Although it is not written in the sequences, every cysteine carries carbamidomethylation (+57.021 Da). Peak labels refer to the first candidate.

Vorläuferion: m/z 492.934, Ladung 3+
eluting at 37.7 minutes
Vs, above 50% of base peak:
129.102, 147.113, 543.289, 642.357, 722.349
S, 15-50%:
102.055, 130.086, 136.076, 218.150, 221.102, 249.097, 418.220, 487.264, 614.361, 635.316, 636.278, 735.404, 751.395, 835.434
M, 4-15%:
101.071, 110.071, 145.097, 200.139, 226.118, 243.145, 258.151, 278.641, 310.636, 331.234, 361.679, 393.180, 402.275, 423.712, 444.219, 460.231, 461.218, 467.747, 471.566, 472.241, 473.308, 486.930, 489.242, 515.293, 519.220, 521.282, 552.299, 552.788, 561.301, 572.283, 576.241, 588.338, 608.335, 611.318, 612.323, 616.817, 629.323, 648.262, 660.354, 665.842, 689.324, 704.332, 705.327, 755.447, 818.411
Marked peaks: 102.055 (a1), 129.102 (y1-H2O), 130.086 (y1-NH3), 147.113 (y1), 243.145 (NK internal), 361.679 (y6++), 393.180 (y3), 418.220 (y7++), 444.219 (b4), 461.218 (SNKM internal), 486.930 (prec-H2O+++), 515.293 (a5), 543.289 (b5), 608.335 (b11++), 614.361 (a6), 635.316 (y5), 642.357 (b6), 665.842 (b12++), 704.332 (y6-H2O), 705.327 (y6-NH3), 722.349 (y6), 755.447 (b7), 818.411 (y7-NH3), 835.434 (y7)
Proposed peptide: ERTGVVLSNKMDK (confidence 99%)
Elemental formula: C61H109N19O21S; Monoisotopic mass: 1475.7766 Da; Explained intensity: 59%; Bond coverage: 8 of 12; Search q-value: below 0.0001
Looks chimeric with: M[Oxidation]EKNEPTQNKYDAALAK [z=4] - 218.150 (y2), 331.234 (y3), 473.308 (y5), 519.220 (b4), 588.338 (y6), 648.262 (b5), 751.395 (y7)

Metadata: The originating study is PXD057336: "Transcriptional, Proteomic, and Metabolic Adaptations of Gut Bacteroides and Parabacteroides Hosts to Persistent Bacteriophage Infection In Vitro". Enzymatic digestion was performed using trypsin. The spectra come from Orbitrap Exploris 480, and fragmentation was by HCD.